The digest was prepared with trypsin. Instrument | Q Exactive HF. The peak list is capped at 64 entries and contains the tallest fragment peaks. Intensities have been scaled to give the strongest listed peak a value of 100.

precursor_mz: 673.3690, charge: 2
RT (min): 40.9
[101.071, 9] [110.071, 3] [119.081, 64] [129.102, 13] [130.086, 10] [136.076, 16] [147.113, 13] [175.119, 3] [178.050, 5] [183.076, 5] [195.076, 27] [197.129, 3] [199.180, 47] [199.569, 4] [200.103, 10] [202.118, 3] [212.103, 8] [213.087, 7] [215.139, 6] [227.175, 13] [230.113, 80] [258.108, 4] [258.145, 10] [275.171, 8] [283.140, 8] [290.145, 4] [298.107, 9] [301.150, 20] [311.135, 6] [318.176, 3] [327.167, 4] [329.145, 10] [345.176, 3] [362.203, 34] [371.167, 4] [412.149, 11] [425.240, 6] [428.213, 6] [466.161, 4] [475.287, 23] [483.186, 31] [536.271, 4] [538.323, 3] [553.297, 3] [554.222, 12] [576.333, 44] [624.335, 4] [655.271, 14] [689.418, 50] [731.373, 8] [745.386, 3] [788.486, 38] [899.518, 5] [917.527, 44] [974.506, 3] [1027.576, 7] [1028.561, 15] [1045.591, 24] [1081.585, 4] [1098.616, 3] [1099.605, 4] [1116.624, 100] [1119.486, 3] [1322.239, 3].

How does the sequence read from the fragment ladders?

Precursor at m/z 673.3690 and 2+, hence neutral mass 1344.723 Da.

y ions read from the C-terminal end; the starting point is water plus a proton (19.018):
y1 147.113: +128.095 = K
y2 275.171: +128.058 = Q
y3 362.203: +87.032 = S
y4 475.287: +113.084 = L/I
y5 576.333: +101.046 = T
y6 689.418: +113.085 = L/I
y7 788.486: +99.068 = V
y8 917.527: +129.041 = E
y9 1045.591: +128.064 = Q
y10 1116.624: +71.033 = A
Gap between the last y ion and the whole peptide (MH+): 229.11 = a gap that may be Q + T (this step gives no order)

The b ions, taken from the N-terminus, build up from a proton (1.007):
b2 230.113: +229.106 = a gap that may be Q + T (this step gives no order)
b3 301.150: +71.037 = A

The steps fix <gap 229.106>AQEVLTLSQK, where a mass stands for residues that they leave open. Leu and Ile weigh the same, so both are written L.

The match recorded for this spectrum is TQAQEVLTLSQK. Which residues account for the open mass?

229.106 = TQ (calculated 229.106)
Total: 1344.725 Da calculated, 1344.723 Da from the precursor.

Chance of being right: 0.99
Ion assignments: y10+ 1116.624; b2+ 230.113; y6+ 689.418; y8+ 917.527; y5+ 576.333; y7+ 788.486; y3+ 362.203; y9+ 1045.591; y4+ 475.287; b3+ 301.150; y9-NH3+ 1028.561; y1-H2O+ 129.102; y1+ 147.113; y2-NH3+ 258.145; y1-NH3+ 130.086; QA internal 200.103; AQE internal 329.145; imm Q 101.071; y2+ 275.171; b2-H2O+ 212.103; b3-H2O+ 283.140; b2-NH3+ 213.087; y9-H2O+ 1027.576; AQE-H2O internal 311.135; LT internal 215.139; AQEV internal 428.213; y8-H2O+ 899.518; QE internal 258.108; y10-NH3+ 1099.605; a2+ 202.118; y10-H2O+ 1098.616; LT-H2O internal 197.129; y3-NH3+ 345.176